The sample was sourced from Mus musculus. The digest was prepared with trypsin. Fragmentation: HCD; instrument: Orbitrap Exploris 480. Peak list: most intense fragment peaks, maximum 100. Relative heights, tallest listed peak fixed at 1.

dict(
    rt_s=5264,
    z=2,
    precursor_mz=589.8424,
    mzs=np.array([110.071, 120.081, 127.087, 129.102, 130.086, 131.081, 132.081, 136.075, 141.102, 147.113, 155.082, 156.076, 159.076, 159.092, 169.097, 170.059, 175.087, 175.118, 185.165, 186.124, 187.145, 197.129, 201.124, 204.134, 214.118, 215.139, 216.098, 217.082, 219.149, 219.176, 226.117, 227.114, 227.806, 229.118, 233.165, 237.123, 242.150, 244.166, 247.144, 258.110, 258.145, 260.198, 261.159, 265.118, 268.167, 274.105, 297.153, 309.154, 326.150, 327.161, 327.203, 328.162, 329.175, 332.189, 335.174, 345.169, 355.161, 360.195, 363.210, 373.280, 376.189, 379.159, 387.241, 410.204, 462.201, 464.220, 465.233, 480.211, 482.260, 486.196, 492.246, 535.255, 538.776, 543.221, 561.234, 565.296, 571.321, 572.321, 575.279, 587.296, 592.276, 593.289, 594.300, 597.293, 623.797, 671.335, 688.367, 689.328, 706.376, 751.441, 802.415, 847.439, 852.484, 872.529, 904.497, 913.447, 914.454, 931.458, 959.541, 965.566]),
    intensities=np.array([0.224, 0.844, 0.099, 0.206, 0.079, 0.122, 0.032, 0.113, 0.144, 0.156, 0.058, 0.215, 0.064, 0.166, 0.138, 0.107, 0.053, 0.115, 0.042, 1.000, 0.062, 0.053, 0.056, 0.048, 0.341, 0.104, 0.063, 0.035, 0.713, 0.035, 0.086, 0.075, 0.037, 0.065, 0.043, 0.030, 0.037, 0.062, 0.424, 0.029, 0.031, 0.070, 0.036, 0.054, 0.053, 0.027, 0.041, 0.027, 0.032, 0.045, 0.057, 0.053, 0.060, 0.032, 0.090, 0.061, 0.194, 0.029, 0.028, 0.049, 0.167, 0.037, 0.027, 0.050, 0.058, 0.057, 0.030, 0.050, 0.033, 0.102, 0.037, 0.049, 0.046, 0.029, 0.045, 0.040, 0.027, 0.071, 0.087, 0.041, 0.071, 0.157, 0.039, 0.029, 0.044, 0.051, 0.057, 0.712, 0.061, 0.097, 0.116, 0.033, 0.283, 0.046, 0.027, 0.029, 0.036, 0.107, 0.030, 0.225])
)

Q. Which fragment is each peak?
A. {"a2": 186.12, "b2": 214.12, "y7": 852.48, "y8": 965.57, "y1-H2O": 129.10, "y1": 147.11, "imm. Y": 136.08, "y6": 751.44, "y1-NH3": 130.09, "y2": 260.20, "b3": 327.20, "int(TYSQ)": 480.21, "y3": 373.28, "int(YSQI)": 492.25, "int(YSQ)": 379.16, "int(ITYS)": 465.23}

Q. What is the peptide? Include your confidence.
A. NVITYSQIIK
Reliability: high, 99%
Other contenders: none

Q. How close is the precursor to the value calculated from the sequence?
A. The m/z should be 589.8426 in theory, so the error is -0.4 ppm.

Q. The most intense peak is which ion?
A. m/z 186.124, ion a2, the first 2 residues (NV), charge 1+, minus CO.

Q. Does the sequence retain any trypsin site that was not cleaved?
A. Zero missed sites.

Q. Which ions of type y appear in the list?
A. y1, y2, y3, y6, y7 and y8.